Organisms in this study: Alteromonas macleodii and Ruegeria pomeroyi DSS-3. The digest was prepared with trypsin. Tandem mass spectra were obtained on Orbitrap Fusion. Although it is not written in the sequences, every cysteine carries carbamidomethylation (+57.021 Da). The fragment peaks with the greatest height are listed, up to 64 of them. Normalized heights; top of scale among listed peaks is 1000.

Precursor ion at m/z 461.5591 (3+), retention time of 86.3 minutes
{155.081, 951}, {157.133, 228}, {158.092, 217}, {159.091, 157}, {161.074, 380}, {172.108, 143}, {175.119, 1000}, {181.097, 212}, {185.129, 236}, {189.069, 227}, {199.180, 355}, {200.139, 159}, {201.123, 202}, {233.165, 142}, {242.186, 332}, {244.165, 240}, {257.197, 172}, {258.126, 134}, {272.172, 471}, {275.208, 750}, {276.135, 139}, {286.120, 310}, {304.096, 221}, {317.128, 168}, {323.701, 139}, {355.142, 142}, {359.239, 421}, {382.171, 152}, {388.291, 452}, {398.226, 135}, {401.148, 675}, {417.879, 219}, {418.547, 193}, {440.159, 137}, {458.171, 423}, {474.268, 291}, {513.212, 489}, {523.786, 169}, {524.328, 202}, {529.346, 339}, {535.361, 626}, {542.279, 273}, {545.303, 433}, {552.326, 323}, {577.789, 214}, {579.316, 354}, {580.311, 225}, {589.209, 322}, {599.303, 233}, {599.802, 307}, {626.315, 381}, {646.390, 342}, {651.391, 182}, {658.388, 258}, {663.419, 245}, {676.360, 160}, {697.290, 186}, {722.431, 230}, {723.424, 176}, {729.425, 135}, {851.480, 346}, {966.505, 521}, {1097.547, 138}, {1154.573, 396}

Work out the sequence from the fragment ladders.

For the precursor at m/z 461.5591 in charge state 3+, the neutral mass is 1381.655 Da.

Here is the y series, read from the C-terminus and starting from water plus a proton (19.018):
y2 275.208: +256.190 = tentatively K + K
y3 388.291: +113.083 = L/I
y4 535.361: +147.070 = F
y5 663.419: +128.058 = Q
y7 851.480: +188.061 = a mass that would fit G + M, or S + T
y8 966.505: +115.025 = D
y9 1097.547: +131.042 = M
y10 1154.573: +57.026 = G
From the last y ion to the whole peptide (MH+): 228.09 = a mass that would fit M + P, or N + N

b ladder, starting at 1.007 for a proton, read from the N-terminus:
b ion 286.120: +285.113 = a gap of unknown composition
b ion 589.209: +303.089 = a gap of unknown composition

b 589.209 plus y 851.480 differs from the neutral mass plus two protons by 57.02 = G
b 589.209 plus y 663.419 differs from the neutral mass plus two protons by 131.04 = M

What the steps support is [gap 228.09]GMDGMQFL[gap 256.190]; they leave the rest open. Read L as L or I.

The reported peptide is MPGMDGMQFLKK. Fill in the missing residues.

Gap 228.09 -> MP (228.093)
Gap 256.190 -> KK (256.190)
The whole peptide comes to 1381.656 Da, against 1381.655 measured.

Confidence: high
Explained peaks:
- 257.20: y2-H2O
- 258.13: a3
- 275.21: y2
- 286.12: b3
- 304.10: internal GMD
- 317.13: internal GMQ
- 323.70: y5-NH3(2+)
- 388.29: y3
- 401.15: internal PGMD
- 417.88: y11(3+)
- 458.17: internal PGMDG
- 535.36: y4
- 577.79: y10(2+)
- 589.21: b6
- 626.32: y11(2+)
- 646.39: y5-NH3
- 663.42: y5
- 851.48: y7
- 966.51: y8
- 1097.55: y9
- 1154.57: y10